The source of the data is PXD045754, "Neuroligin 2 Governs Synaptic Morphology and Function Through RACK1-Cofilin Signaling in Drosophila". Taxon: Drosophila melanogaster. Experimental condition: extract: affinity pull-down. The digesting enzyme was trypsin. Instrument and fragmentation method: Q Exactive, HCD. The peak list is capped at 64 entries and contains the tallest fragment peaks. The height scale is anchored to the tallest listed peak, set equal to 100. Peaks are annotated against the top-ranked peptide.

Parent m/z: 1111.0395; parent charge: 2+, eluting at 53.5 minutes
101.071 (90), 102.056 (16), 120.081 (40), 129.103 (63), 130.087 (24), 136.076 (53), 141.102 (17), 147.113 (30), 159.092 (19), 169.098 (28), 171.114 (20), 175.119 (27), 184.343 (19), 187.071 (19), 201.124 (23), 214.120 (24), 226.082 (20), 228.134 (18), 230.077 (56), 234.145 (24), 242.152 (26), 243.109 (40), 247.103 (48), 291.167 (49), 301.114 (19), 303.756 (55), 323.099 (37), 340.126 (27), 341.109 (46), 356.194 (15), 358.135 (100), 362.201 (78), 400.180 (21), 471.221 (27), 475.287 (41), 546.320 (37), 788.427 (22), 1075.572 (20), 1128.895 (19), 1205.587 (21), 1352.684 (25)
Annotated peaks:
147.113 y1 +K
234.145 y2 +S
291.167 y3 +G
362.201 y4 +A
475.287 y5 +L
546.320 y6 +A
788.427 y8 +NQ
1075.572 y11 +SSL
230.077 b2 +DN
358.135 b3 +Q
471.221 b4 +L
129.103 y1-H2O
130.087 y1-NH3
340.126 b3-H2O
341.109 b3-NH3
171.114 int. LG
187.071 int. GE
201.124 int. SL
214.120 int. NV
228.134 int. LN
242.152 int. QL
243.109 int. NQ
301.114 int. GEN
356.194 int. NQL
400.180 int. GENV
101.071 Q immonium
102.056 E immonium
120.081 F immonium
Assignment: DNQLGENVFESSLNQALAGSK, high, 99%
Molecular formula: C93H149N27O36
Precursor error: -0.6 ppm
Bond coverage: 11 of 20
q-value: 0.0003
Protein: Coatomer subunit beta (betaCOP, P45437)
Neutral mass: 2220.064 Da